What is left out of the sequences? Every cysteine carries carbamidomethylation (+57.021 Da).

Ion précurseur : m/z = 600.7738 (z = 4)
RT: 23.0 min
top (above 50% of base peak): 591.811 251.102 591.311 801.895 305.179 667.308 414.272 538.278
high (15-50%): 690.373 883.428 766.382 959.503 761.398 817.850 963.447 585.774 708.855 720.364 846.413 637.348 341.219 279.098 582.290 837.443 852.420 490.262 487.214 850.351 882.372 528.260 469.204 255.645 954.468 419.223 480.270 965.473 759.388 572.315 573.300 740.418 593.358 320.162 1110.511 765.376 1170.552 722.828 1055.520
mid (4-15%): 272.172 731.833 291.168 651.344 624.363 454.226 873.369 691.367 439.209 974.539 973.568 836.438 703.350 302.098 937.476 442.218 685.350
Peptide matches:
  GPHFVVEGDEYDTAYWDKGSK (confidence 0.99)
Formula: C109H150N26O36; Mass error: -1.9 ppm; Share of listed intensity explained: 30%; Bonds covered: 12 of 20; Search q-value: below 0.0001; Protein match: UDP-N-acetylmuramate:L-alanyl-gamma-D-glutamyl-meso-diaminopimelate ligase (mpl, Q1DB17); Residues: 154-174; Taxon: Myxococcus xanthus; Measured neutral mass: 2399.066 Da
Ion assignments: 291.168 (y3+) | 302.098 (internal EGD) | 439.209 (b4+) | 442.218 (y7++) | 528.260 (y9++) | 538.278 (b5+) | 585.774 (y10++) | 637.348 (b6+) | 667.308 (y11++) | 703.350 (y6-NH3+) | 720.364 (y6+) | 722.828 (y12-H2O++) | 731.833 (y12++) | 766.382 (b7+) | 817.850 (y14++) | 873.369 (y15-H2O++) | 882.372 (y15++) | 883.428 (y7+) | 954.468 (y8+) | 1055.520 (y9+) | 1170.552 (y10+)

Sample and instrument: The sample was sourced from Myxococcus xanthus DK 1622. The sample: strain: DK1622 background; material: cells. The protein sample was treated with trypsin for digestion. Recorded with HCD fragmentation (instrument: Orbitrap Exploris 480).